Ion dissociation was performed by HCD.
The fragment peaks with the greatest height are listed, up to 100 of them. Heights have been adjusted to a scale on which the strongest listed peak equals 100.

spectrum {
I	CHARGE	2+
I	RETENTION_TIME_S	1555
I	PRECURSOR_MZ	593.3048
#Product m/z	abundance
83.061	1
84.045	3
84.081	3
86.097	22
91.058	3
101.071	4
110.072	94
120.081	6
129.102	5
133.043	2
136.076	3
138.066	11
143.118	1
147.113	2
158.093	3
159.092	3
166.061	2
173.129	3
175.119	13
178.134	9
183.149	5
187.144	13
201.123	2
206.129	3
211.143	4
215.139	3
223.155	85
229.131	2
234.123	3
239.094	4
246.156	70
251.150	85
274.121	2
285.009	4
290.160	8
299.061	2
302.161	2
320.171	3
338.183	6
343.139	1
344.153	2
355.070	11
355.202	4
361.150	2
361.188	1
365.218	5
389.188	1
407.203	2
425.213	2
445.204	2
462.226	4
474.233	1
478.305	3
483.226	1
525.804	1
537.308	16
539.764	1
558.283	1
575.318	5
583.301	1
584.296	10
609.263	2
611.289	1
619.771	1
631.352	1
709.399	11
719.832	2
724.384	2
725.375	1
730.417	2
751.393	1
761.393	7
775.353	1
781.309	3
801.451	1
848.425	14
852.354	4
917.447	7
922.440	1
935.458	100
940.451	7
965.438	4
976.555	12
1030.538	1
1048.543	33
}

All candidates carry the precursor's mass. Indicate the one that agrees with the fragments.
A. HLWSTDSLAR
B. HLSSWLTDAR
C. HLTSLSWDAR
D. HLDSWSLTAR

The answer is B.

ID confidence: 0.99
Labelled peaks:
ion	m/z
y(8)	935.458
immonium H	110.072
b(2)	251.150
a(2)	223.155
y(2)	246.156
y(9)	1048.543
immonium L/I	86.097
y(7)	848.425
y(1)	175.119
LT-CO internal	187.144
prec-H2O++	584.296
y(6)	761.393
b(8)	940.451
y(8)-H2O	917.447
b(3)	338.183
y(5)	575.318
y(4)	462.226
immonium W	159.092
LS-CO internal	173.129
LT internal	215.139
b(3)-H2O	320.171
y(1)-NH3	158.093
b(4)-H2O	407.203
b(4)	425.213
SSW internal	361.150
b(6)	724.384
LS internal	201.123
y(3)-NH3	344.153
y(4)-NH3	445.204
y(2)-NH3	229.131
a(5)	583.301
SSW-H2O internal	343.139
y(5)-NH3	558.283
b(8)-H2O	922.440
LSSW internal	474.233
y(9)-H2O	1030.538
b(5)	611.289